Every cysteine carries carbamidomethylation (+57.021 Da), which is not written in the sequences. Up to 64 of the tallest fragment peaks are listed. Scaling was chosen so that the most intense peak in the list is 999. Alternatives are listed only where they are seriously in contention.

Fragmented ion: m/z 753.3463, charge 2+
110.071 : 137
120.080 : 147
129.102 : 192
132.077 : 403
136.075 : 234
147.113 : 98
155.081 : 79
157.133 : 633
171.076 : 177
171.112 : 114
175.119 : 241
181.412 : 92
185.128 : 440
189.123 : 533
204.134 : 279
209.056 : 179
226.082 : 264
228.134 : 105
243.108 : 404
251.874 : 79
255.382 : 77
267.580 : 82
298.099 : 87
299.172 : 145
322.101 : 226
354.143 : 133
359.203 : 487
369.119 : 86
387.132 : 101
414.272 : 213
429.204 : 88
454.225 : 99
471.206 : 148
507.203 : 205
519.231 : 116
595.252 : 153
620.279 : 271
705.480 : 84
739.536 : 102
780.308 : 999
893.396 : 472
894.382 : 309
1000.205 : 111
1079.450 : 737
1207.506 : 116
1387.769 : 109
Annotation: 175.119 is y1+; 359.203 is y3+; 519.231 is y4+; 620.279 is y5+; 780.308 is y6+; 893.396 is y7+; 1079.450 is y9+; 1207.506 is y10+; 185.128 is b2+; 299.172 is b3+; 595.252 is y10-H2O++; 157.133 is a2+; 228.134 is int. LN; 243.108 is int. NQ
Proposed peptide: ALNQGEICTCPSR
How sure: 99%
Calculated monoisotopic mass: 1504.6762 Da | Cleavages seen: 9 of 12 | Measured neutral mass: 1504.678 Da | Residues the ladder does not order: A1-L2, G5-E6, P11-S12

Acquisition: Protease: trypsin. The mass spectrometer used for acquisition was Q Exactive. The software merged each recognised isotope cluster into one peak at charge 1.